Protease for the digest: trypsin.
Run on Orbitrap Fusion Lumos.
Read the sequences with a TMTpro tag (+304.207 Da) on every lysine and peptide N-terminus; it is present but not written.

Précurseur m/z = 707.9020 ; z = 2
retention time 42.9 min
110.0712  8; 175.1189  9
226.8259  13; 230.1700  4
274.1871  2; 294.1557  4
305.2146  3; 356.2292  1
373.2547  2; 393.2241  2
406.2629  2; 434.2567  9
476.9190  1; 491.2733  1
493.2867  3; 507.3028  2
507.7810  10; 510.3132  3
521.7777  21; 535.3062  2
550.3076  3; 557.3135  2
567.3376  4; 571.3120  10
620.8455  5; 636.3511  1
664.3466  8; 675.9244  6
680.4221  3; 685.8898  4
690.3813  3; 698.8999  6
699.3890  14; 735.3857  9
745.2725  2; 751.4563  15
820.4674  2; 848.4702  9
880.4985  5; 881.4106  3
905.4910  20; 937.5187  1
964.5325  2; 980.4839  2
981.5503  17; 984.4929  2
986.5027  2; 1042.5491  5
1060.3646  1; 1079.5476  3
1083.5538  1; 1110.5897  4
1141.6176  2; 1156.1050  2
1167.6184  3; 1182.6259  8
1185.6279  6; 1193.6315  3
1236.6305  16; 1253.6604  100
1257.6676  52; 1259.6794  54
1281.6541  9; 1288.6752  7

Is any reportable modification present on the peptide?
No reportable modification.

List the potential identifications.
ETEAIGHVVR
Posterior probability: 99%

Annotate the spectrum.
{"y1": 175.1189, "y2": 274.1871, "y3": 373.2547, "y4": 510.3132, "y5": 567.3376, "y6": 680.4221, "y7": 751.4563, "y8": 880.4985, "y9": 981.5503, "y9(2+)": 491.2733, "b1": 434.2567, "b2": 535.3062, "b3": 664.3466, "b4": 735.3857, "b5": 848.4702, "b6": 905.4910, "b7": 1042.5491, "b7(2+)": 521.7777, "b8": 1141.6176, "b8(2+)": 571.3120, "b9(2+)": 620.8455, "y3-NH3": 356.2292, "y4-NH3": 493.2867, "y5-NH3": 550.3076, "a1": 406.2629, "a3": 636.3511, "a5": 820.4674, "prec-H2O(2+)": 698.8999, "prec-NH3(2+)": 699.3890, "internal GHV": 294.1557, "internal GHVV": 393.2241, "Imm-H": 110.0712, "tag ion": 305.2146}